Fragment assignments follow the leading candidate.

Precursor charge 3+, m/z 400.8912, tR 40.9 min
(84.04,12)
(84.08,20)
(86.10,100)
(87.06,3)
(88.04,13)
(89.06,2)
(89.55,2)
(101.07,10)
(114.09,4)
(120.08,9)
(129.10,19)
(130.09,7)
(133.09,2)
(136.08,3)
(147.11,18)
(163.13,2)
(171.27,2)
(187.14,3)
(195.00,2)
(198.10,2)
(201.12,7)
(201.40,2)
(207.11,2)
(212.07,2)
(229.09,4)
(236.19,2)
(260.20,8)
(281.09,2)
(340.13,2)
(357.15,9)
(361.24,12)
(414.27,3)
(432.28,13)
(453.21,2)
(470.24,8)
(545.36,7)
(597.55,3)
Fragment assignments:
84.04 imm(Q-17)
84.08 imm(K-17)
86.10 imm(L/I)
87.06 a1
88.04 imm(D)
101.07 imm(Q)
129.10 y1-18
130.09 y1-17
147.11 y1
212.07 b2-17
229.09 b2
260.20 y2
340.13 b3-17
357.15 b3
361.24 y3
414.27 y4-18
432.28 y4
453.21 b4-17
470.24 b4
545.36 y5
Interpretation: NNQLADIATLK
ID confidence: 99%
Next best: none found
Modifications: none
Precursor error: +0.6 ppm
Bond coverage: 8 of 10
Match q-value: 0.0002
Taxon: Helicobacter pylori
Measured neutral mass: 1199.652 Da

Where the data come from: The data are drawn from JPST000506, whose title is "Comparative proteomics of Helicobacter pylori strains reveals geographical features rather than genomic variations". Conditions of this sample: organism: Helicobacter pylori. Proteolysis: trypsin.